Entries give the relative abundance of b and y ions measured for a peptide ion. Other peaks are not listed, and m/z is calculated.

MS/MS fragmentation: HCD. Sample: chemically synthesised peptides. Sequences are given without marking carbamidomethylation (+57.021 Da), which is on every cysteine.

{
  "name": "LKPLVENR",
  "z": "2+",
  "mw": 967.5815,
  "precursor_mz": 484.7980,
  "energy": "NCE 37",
  "peaks": [[175.119, 80, "y1"], [242.186, 50, "b2"], [289.162, 140, "y2"], [364.208, 130, "y6++"], [418.204, 60, "y3"], [517.273, 280, "y4"], [630.357, 220, "y5"], [727.410, 999, "y6"]]
}

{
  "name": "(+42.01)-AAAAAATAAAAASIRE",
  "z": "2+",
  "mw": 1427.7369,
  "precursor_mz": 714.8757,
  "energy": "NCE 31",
  "peaks": [[148.060, 20, "y1"], [185.092, 260, "b2"], [256.129, 689, "b3"], [304.162, 120, "y2"], [327.166, 999, "b4"], [398.203, 899, "b5"], [417.246, 80, "y3"], [430.235, 60, "y9++"], [469.241, 420, "b6"], [504.278, 300, "y4"], [570.288, 140, "b7"], [575.315, 320, "y5"], [641.325, 80, "b8"], [646.352, 380, "y6"], [658.352, 50, "y15++"], [712.362, 220, "b9"], [717.389, 430, "y7"], [783.400, 110, "b10"], [788.426, 639, "y8"], [854.437, 50, "b11"], [859.463, 420, "y9"], [960.511, 519, "y10"], [1031.548, 410, "y11"], [1102.585, 320, "y12"], [1173.622, 110, "y13"]]
}

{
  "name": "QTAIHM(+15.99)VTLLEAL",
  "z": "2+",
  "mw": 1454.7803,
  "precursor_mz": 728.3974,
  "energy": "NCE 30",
  "peaks": [[132.102, 791, "y1"], [203.139, 999, "y2"], [230.114, 130, "b2"], [332.182, 208, "y3"], [445.266, 143, "y4"], [449.726, 700, "b8++"], [506.268, 818, "b9++"], [551.294, 91, "b5"], [562.810, 558, "b10++"], [613.844, 104, "y11++"], [627.332, 415, "b11++"], [664.368, 506, "y12++"], [698.329, 182, "b6"], [797.397, 260, "b7"], [898.445, 480, "b8"], [1011.529, 830, "b9"], [1124.613, 506, "b10"], [1253.656, 221, "b11"]]
}